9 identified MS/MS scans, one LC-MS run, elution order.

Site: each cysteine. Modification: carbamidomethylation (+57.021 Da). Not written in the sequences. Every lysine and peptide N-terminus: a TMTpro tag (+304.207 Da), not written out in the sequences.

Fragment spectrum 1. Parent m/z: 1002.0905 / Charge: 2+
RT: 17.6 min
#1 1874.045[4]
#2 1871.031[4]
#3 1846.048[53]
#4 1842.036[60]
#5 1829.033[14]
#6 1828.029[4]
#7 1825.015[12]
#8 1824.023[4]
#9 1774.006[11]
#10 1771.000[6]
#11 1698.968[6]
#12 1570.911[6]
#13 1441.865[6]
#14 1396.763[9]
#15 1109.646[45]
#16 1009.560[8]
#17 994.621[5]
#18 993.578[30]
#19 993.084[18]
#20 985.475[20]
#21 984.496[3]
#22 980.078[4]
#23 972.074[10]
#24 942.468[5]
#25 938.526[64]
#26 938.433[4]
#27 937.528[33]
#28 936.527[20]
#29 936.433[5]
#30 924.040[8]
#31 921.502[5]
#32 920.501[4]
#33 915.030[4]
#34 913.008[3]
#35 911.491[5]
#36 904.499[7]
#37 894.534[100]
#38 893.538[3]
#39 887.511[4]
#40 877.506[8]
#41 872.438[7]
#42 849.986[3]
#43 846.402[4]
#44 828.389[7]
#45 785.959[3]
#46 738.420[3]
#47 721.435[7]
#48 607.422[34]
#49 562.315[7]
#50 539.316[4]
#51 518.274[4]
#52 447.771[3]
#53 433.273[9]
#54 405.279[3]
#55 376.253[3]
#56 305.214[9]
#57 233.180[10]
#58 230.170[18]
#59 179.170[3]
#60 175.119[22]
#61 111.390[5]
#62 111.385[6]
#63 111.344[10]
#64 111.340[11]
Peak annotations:
  175.119 y1+
  305.214 tag ion
  405.279 a1+
  433.273 b1+
  447.771 y5++
  562.315 b2+
  607.422 y2+
  721.435 y7++
  785.959 y8++
  877.506 y5-NH3+
  894.534 y5+
  915.030 b8++
  993.084 precursor-H2O++
  993.578 precursor-NH3++
  994.621 b3+
  1009.560 y6+
  1109.646 b4+
  1396.763 b7+
  1441.865 y7+
  1570.911 y8+
Shortlist:
* QEKDGTEKR: 99%
Modified residues: only the fixed ones | Monoisotopic mass: 2002.1629 Da | Protein: High mobility group protein HMG-I/HMG-Y (HMGA1, P17096)

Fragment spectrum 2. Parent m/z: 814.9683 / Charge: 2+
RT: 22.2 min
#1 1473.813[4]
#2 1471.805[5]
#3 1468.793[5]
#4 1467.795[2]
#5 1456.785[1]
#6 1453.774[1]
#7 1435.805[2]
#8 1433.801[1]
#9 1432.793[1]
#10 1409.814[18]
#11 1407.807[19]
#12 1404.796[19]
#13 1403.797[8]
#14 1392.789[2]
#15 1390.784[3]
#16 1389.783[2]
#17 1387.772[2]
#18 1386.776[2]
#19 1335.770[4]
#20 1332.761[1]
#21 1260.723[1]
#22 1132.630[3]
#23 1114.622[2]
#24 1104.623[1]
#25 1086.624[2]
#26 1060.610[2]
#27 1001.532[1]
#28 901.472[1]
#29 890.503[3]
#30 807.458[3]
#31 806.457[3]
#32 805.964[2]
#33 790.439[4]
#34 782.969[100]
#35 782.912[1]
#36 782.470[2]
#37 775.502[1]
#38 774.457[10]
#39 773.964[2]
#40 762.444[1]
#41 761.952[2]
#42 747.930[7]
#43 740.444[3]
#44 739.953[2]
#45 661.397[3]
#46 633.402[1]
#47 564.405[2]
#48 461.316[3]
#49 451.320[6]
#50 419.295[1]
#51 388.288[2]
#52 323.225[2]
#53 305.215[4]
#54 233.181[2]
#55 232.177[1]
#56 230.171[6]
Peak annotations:
  305.215 tag ion
  451.320 y1+
  461.316 b1+
  564.405 y2+
  633.402 a3+
  661.397 b3+
  762.444 a4+
  775.502 y4-CH4SO+
  782.969 precursor-CH4SO++
  790.439 b4+
  805.964 precursor-H2O++
  806.457 precursor-NH3++
  901.472 b5-NH3+
  1001.532 b6-CH4SO+
  1104.623 y7-CH4SO+
  1114.622 b7-CH4SO+
Shortlist:
* RAEEQM(ox)LK: 90%
Modified residues: oxidation on M6 | Monoisotopic mass: 1627.9213 Da | Protein: Eukaryotic translation initiation factor 3 subunit A (EIF3A, Q14152)

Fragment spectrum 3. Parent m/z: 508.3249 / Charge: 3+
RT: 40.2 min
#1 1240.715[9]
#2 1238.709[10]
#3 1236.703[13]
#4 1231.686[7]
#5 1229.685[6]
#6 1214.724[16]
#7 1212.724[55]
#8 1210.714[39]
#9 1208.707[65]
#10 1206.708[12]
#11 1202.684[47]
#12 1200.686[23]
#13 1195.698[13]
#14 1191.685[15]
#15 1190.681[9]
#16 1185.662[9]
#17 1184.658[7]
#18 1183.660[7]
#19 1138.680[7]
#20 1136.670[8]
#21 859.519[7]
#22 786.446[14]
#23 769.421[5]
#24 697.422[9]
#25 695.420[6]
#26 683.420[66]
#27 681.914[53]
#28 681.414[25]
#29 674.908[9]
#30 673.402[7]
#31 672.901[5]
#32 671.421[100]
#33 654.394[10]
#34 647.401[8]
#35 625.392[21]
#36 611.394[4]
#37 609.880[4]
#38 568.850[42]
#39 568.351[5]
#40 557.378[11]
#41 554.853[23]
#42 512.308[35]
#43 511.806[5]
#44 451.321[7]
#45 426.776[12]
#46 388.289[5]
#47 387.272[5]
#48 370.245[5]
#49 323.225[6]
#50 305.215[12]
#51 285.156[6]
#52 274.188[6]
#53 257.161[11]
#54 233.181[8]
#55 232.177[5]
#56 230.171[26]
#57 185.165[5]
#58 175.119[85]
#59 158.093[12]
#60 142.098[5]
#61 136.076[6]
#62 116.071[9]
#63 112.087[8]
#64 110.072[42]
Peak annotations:
  112.087 Imm-R-NH3
  158.093 y1-NH3+
  175.119 y1+
  257.161 y2-NH3+
  274.188 y2+
  285.156 internal NGL
  305.215 tag ion
  370.245 y3-NH3+
  387.272 y3+
  426.776 b2++
  512.308 b4++
  557.378 y5+
  568.850 b5++
  625.392 b6++
  654.394 y6-NH3+
  671.421 y6+
  769.421 y7-NH3+
  786.446 y7+
Shortlist:
* KDNGLLVR: 99%
Modified residues: only the fixed ones | Monoisotopic mass: 1521.9488 Da | Protein: PWWP domain-containing protein 2A (PWWP2A, Q96N64)

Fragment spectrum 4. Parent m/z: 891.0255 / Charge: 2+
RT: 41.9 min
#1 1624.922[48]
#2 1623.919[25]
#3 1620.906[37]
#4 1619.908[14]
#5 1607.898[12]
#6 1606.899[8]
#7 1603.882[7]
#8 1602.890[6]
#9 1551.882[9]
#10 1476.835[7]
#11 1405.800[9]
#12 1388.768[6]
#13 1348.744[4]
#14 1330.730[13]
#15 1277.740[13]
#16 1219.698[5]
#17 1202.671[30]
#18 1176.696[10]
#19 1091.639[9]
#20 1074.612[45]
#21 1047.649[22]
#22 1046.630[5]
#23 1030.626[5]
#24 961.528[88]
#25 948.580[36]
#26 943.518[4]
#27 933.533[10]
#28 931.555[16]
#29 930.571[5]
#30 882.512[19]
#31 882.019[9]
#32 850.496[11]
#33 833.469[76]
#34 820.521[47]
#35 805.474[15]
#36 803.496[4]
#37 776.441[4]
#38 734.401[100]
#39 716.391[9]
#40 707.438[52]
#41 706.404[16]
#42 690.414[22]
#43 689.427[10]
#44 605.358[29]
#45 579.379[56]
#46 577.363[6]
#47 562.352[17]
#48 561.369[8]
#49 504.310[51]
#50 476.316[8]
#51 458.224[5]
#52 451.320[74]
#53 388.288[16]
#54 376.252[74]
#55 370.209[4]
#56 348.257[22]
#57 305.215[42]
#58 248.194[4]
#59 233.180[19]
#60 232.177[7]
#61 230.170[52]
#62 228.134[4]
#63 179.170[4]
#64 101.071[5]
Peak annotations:
  101.071 Imm-Q
  228.134 internal VQ
  305.215 tag ion
  348.257 a1+
  370.209 internal QLQ
  376.252 b1+
  451.320 y1+
  458.224 internal QTEV
  476.316 a2+
  504.310 b2+
  561.369 y2-H2O+
  562.352 y2-NH3+
  577.363 a3+
  579.379 y2+
  605.358 b3+
  689.427 y3-H2O+
  690.414 y3-NH3+
  706.404 a4+
  707.438 y3+
  716.391 b4-H2O+
  734.401 b4+
  803.496 y4-NH3+
  805.474 a5+
  820.521 y4+
  833.469 b5+
  882.019 precursor-H2O++
  882.512 precursor-NH3++
  931.555 y5-NH3+
  933.533 a6+
  943.518 b6-H2O+
  948.580 y5+
  961.528 b6+
  1030.626 y6-NH3+
  1047.649 y6+
  1074.612 b7+
  1176.696 y7+
  1202.671 b8+
  1277.740 y8+
  1330.730 b9+
  1388.768 y9-NH3+
  1405.800 y9+
Shortlist:
* AQTEVQLQQK: 99%
Modified residues: only the fixed ones | Monoisotopic mass: 1780.0340 Da | Protein: Golgin subfamily B member 1 (GOLGB1, Q14789)

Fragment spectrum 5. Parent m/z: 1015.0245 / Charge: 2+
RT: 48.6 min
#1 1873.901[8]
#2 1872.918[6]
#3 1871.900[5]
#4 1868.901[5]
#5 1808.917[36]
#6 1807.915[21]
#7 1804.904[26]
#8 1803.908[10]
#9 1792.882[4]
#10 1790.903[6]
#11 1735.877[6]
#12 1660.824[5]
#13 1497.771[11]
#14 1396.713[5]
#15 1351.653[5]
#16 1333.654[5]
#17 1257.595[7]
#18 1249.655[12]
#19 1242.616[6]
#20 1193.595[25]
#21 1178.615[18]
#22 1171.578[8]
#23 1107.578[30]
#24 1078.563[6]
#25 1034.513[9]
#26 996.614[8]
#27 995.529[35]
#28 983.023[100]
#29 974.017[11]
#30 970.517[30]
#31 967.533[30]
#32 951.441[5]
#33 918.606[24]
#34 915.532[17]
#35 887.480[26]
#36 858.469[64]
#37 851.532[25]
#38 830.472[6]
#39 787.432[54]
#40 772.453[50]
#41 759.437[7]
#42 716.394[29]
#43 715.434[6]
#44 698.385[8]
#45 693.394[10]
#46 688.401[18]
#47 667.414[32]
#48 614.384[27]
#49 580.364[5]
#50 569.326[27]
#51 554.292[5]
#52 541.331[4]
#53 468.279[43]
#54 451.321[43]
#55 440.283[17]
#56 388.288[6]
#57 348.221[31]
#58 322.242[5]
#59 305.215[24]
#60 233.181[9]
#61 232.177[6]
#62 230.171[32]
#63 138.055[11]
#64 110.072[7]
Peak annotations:
  110.072 Imm-H
  305.215 tag ion
  440.283 a1+
  451.321 y1+
  468.279 b1+
  541.331 a2+
  569.326 b2+
  614.384 y2+
  688.401 a3+
  698.385 b3-H2O+
  715.434 y3+
  716.394 b3+
  759.437 a4+
  772.453 y4+
  787.432 b4+
  830.472 a5+
  858.469 b5+
  887.480 y5+
  967.533 a6+
  970.517 y6-CH4SO+
  983.023 precursor-CH4SO++
  995.529 b6+
  1034.513 y6+
  1078.563 b7-CH4SO+
  1107.578 y7-CH4SO+
  1171.578 y7+
  1178.615 y8-CH4SO+
  1193.595 b8-CH4SO+
  1242.616 y8+
  1249.655 y9-CH4SO+
  1257.595 b8+
  1396.713 y10-CH4SO+
  1497.771 y11-CH4SO+
Shortlist:
* YTFAAHM(ox)DGTYK: 99%
Modified residues: oxidation on M7 | Monoisotopic mass: 2028.0272 Da | Protein: Transmembrane emp24 domain-containing protein 2 (TMED2, Q15363)

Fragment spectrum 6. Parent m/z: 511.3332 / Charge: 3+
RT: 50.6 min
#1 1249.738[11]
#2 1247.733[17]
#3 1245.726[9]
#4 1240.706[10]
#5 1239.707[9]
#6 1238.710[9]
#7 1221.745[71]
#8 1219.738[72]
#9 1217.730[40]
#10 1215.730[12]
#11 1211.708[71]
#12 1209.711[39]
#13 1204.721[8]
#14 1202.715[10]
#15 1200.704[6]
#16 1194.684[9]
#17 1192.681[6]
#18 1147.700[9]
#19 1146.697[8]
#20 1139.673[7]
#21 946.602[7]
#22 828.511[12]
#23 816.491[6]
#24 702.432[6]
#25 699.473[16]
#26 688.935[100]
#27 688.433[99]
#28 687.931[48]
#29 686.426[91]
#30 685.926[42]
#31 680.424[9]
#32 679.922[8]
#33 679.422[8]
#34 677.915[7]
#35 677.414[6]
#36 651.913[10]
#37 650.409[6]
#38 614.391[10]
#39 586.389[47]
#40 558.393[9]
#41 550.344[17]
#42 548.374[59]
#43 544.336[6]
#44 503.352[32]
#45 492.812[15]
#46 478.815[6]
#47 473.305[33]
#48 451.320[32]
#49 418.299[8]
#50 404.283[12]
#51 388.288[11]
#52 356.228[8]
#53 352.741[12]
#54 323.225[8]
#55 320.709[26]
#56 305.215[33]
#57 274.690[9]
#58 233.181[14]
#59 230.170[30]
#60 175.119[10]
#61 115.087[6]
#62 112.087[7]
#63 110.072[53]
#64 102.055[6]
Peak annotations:
  102.055 Imm-E
  112.087 Imm-R-NH3
  274.690 y2++
  305.215 tag ion
  352.741 y3++
  451.320 y1+
  473.305 b2+
  492.812 b6++
  548.374 y2+
  558.393 a3+
  586.389 b3+
  699.473 b4+
  816.491 y4-NH3+
  828.511 b5+
  946.602 y5+
Shortlist:
* PALLERPK: 99%
Modified residues: only the fixed ones | Monoisotopic mass: 1530.9743 Da | Protein: G protein pathway suppressor 2 (GPS2, Q13227)

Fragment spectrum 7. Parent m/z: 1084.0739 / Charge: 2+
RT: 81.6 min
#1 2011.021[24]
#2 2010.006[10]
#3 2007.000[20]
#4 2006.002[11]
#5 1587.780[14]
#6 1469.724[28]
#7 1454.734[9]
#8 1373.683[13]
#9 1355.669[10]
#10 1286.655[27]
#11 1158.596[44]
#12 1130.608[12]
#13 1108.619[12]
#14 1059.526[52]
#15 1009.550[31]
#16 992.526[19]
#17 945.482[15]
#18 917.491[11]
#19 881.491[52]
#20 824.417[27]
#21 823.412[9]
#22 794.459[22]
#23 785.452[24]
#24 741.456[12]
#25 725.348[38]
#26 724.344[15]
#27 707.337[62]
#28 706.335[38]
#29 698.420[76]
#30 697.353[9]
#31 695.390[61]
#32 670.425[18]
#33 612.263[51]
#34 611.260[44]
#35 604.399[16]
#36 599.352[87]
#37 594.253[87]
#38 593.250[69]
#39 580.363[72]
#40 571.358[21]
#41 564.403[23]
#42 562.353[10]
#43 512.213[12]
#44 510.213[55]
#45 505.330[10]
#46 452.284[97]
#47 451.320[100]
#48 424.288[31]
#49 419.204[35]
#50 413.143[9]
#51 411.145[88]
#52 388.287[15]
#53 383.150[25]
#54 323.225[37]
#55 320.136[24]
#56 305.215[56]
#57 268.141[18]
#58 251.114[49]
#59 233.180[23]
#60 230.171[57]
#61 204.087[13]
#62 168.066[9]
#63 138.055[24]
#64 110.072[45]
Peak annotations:
  305.215 tag ion
  424.288 a1+
  451.320 y1+
  452.284 b1+
  562.353 y2-H2O+
  571.358 a2+
  580.363 y2+
  599.352 b2+
  670.425 a3+
  695.390 y3+
  698.420 b3+
  785.452 b4+
  794.459 y4+
  881.491 y5+
  917.491 a5+
  945.482 b5+
  992.526 y6-NH3+
  1009.550 y6+
  1059.526 b6+
  1108.619 y7+
  1130.608 a7+
  1158.596 b7+
  1286.655 b8+
  1355.669 b9-H2O+
  1373.683 b9+
  1454.734 b10-H2O+
  1469.724 y10+
  1587.780 b11+
Shortlist:
* FFVSCNVQSVDEK: 99%
Modified residues: only the fixed ones | Monoisotopic mass: 2166.1276 Da | Protein: Acyl-coenzyme A thioesterase THEM4 (THEM4, Q5T1C6)

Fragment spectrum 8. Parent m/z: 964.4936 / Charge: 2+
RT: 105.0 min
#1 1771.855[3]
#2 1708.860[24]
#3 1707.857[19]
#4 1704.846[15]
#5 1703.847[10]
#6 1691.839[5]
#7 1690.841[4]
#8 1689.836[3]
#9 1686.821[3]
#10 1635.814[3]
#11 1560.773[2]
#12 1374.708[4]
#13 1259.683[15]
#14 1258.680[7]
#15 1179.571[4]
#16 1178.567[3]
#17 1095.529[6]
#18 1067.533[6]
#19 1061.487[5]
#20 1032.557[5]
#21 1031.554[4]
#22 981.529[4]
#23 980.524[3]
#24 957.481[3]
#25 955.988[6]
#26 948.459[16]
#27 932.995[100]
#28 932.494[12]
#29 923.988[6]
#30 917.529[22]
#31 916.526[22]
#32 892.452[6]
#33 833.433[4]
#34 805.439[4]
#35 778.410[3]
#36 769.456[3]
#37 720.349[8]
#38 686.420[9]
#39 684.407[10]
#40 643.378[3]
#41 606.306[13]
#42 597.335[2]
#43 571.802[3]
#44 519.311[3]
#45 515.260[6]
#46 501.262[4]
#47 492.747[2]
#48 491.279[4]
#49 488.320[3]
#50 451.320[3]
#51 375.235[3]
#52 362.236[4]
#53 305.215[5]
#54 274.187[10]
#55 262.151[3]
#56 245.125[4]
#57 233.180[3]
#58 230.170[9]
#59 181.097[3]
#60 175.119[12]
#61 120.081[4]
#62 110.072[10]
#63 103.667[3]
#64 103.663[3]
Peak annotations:
  120.081 Imm-F
  175.119 y1+
  245.125 y2-NH3+
  262.151 y2+
  305.215 tag ion
  362.236 b1+
  375.235 y3+
  488.320 y4+
  491.279 b2+
  606.306 b3+
  686.420 y6+
  720.349 b4+
  769.456 y7-CH4SO+
  805.439 a5+
  833.433 b5+
  916.526 y8-CH4SO+
  917.529 y8-CH4SO+ 13C
  932.494 precursor-CH4SO++
  948.459 b6+
  955.988 precursor-NH3++
  980.524 y8+
  981.529 y8+ 13C
  1031.554 y9-CH4SO+
  1032.557 y9-CH4SO+ 13C
  1067.533 a7+
  1095.529 b7+
  1178.567 b8-CH4SO+
  1179.571 b8-CH4SO+ 13C
  1258.680 y11-CH4SO+
Shortlist:
* GEDNIDFM(ox)PTILSR: 99%
Modified residues: oxidation on M8 | Monoisotopic mass: 1926.9682 Da | Protein: DNA replication licensing factor MCM5 (MCM5, P33992)

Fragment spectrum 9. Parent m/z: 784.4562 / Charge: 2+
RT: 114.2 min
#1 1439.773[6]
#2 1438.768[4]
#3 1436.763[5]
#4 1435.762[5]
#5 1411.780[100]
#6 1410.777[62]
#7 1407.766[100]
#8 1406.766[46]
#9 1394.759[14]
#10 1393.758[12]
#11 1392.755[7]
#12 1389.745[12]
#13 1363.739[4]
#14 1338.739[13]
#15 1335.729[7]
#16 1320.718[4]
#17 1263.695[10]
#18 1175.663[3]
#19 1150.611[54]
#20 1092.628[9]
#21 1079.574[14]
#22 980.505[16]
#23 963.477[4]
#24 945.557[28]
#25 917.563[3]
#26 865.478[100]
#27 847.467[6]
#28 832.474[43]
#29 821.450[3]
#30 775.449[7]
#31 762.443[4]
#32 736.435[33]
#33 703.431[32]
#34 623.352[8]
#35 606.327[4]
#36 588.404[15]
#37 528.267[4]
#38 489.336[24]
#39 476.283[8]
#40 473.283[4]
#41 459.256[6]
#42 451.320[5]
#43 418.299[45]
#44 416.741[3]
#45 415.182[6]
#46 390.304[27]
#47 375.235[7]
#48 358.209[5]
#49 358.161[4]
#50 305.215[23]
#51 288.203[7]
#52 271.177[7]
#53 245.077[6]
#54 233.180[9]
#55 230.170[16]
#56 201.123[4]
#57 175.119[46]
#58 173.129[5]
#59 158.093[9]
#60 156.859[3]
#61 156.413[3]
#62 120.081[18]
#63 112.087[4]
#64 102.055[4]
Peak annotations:
  102.055 Imm-E
  112.087 Imm-R-NH3
  120.081 Imm-F
  158.093 y1-NH3+
  173.129 internal SL-CO
  175.119 y1+
  201.123 internal SL
  245.077 internal DE
  271.177 y2-NH3+
  288.203 y2+
  305.215 tag ion
  358.161 internal DEL
  358.209 y3-NH3+
  375.235 y3+
  390.304 a1+
  415.182 internal AVDE
  418.299 b1+
  459.256 y4-NH3+
  476.283 y4+
  489.336 b2+
  588.404 b3+
  606.327 y5-NH3+
  623.352 y5+
  703.431 b4+
  736.435 y6+
  775.449 precursor-H2O++
  832.474 b5+
  847.467 y7-H2O+
  865.478 y7+
  917.563 a6+
  945.557 b6+
  963.477 y8-NH3+
  980.505 y8+
  1079.574 y9+
  1092.628 b7+
  1150.611 y10+
  1175.663 b8-H2O+
Shortlist:
* IAVDELFTSLR: 99%
Modified residues: only the fixed ones | Monoisotopic mass: 1566.8942 Da | Protein: Sec1 family domain-containing protein 2 (SCFD2, Q8WU76)

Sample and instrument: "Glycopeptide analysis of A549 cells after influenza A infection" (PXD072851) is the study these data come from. Cells lysed in strong lysis buffer, trypsin digestion, TMT labelling, glycopeptide enrichment with phenylboronic acid beads (glyco proteome), off-line pre-fractionation, nano-LC-MS/MS on Orbitrap (Q Exactive Plus / Exploris 480). The sample: organism: Homo sapiens; influenza A virus; strain: A549; material: cells; fraction: F13. The proteins were cleaved with trypsin. Fragmentation was carried out by HCD.